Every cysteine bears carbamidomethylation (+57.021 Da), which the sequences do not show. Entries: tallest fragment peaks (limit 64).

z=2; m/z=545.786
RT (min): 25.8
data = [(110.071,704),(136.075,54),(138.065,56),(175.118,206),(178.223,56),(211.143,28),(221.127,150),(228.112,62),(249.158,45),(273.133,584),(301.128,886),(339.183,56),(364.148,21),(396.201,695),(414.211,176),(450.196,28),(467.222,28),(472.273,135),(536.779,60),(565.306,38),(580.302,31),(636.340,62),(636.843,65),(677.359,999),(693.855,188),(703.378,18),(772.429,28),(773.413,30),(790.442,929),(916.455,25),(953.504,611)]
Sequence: HYLPIYER
Assignment confidence: 99%
Modified residues: none; Molecular formula: C52H75N13O13; Theoretical neutral mass: 1089.5607 Da; Intensity explained: 87%; Backbone bonds with an ion: 6 of 7; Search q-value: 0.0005; Order taken from the database: Y6-E7
Matched peaks:
immonium H	110.071
immonium Y	136.075
y1	175.118
internal LP	211.143
a2	273.133
b2	301.128
y5^2	339.183
b3-H2O	396.201
b3	414.211
y3-NH3	450.196
y3	467.222
prec-H2O^2	536.779
y4	580.302
y5	677.359
y6-H2O	772.429
y6-NH3	773.413
y6	790.442
b7	916.455
y7	953.504

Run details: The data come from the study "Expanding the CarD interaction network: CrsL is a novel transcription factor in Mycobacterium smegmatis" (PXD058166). The sample was sourced from Mycolicibacterium smegmatis. The sample: material: cells; genotype: CarD-FLAG; treatment: anhydrotetracycline induction; dose: 1 ng/mL anhydrotetracycline; time: stationary phase (24 h); medium: Middlebrook 7H9 with 0.2% glycerol and 0.05% Tween 80; extract: anti-FLAG immunoprecipitation eluate. Proteins were digested with trypsin. Data were collected with HCD fragmentation on Orbitrap Fusion Lumos.